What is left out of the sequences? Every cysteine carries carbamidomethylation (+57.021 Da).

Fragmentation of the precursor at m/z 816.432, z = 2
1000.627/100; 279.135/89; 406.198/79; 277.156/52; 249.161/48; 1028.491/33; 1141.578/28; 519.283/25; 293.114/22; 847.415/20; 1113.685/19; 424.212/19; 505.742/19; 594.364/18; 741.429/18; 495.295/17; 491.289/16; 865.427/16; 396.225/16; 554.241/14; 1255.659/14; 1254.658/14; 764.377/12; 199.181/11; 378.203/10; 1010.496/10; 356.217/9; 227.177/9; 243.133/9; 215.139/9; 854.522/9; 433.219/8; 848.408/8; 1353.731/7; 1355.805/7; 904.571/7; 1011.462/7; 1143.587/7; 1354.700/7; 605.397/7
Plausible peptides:
* HGMDLPLTYIIVPY, 0.99
Modifications: none
Formula: C78H118N16O20S
Calculated monoisotopic mass: 1630.8429 Da
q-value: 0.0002
Neutral mass: 1630.849 Da
Cleavage: one end was not made by the enzyme
Annotation: 279.14 y2 | 1028.49 b9 | 1141.58 b10 | 847.42 b8-H2O | 424.21 b8-H2O++ | 505.74 b9-H2O++ | 491.29 y4 | 865.43 b8 | 554.24 b5 | 1255.66 b11 isotope | 1254.66 b11 | 764.38 b7 | 378.20 y3 | 433.22 b8++ | 1353.73 b12

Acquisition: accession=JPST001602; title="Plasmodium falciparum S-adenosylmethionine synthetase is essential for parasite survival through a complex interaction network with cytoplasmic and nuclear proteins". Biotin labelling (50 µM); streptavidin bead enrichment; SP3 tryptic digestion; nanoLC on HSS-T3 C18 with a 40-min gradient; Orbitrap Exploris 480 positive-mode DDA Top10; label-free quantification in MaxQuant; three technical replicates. Recorded for this sample: organism: Plasmodium falciparum; strain: NF54; extract: streptavidin pull-down of biotinylated proteins; method: nanoLC-MS/MS Orbitrap Exploris 480 DDA positive mode. Digestion: trypsin. Precursor fragmentation: HCD.